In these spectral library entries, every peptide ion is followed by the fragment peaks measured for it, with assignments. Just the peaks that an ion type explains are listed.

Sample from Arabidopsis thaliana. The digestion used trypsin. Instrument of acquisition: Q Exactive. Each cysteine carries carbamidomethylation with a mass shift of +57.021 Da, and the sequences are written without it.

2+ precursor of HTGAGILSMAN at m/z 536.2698
133.062	100	y1
183.113	17	internal LS-18
187.073	32	y2-17
191.087	6	internal SM-28
201.125	5	internal LS
204.099	49	y2
219.081	10	internal SM
239.115	20	b2
287.137	5	internal TGAG
360.199	22	b8-18^2
367.176	6	b4
369.203	7	b8^2
424.199	28	b5
519.270	25	b6-18
622.372	11	a7
632.361	11	b7-18
650.367	30	b7
709.403	9	a8
719.388	88	b8-18
737.400	47	b8
850.432	18	b9-18
868.430	12	b9
Reliability: 0.99